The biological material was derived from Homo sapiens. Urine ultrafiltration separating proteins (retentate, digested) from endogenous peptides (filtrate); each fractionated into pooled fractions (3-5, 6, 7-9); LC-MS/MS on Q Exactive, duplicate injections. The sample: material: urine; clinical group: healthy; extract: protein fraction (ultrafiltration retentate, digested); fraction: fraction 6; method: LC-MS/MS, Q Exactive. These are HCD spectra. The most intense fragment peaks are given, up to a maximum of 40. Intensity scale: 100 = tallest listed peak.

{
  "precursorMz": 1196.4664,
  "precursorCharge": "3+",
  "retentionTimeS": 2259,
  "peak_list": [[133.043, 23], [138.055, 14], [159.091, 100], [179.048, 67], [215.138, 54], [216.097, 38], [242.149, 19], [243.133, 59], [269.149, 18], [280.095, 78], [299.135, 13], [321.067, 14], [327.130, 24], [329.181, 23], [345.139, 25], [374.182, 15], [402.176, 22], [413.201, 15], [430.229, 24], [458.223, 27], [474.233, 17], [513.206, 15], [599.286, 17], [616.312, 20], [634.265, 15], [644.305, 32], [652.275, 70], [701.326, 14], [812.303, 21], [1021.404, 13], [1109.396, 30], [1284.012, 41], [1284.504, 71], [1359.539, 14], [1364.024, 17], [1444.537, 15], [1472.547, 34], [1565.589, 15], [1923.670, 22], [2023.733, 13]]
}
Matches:
1. LQ(+0.98)SGAWGC(+57.02)C(+57.02)PFTQAVC(+57.02)C(+57.02)EDHIHC(+57.02)C(+57.02)PAGFTC(+57.02): highly likely
Chemical formula: C148H215N43O48S7; Calculated monoisotopic mass: 3586.3750 Da; Explained intensity: 82%; From protein: Progranulin (GRN, P28799); Residues: 299-328; Measured neutral mass: 3586.377 Da; Order taken from the database: L1-Q2, S3-A5, P10-V15, C16-D19, H20-I21, H22-C23, P25-F28
Marked peaks:
ion	m/z
imm C(cam)	133.04
imm W	159.09
y1	179.05
a2	215.14
int. SGA	216.10
b2	243.13
y2	280.10
int. C(+57.02)C(+57.02)	321.07
int. Q(+0.98)SGA	345.14
int. SGAW	402.18
a5	430.23
b5	458.22
int. PFTQ	474.23
a6	616.31
y6-H2O	634.27
b6	644.31
y6	652.28
b7	701.33
y7	812.30
y9	1109.40
y21^2+	1284.01
y21^2+ isotope	1284.50
y11	1359.54
y22^2+	1364.02
y24^2+	1472.55
y25^2+	1565.59
y15	1923.67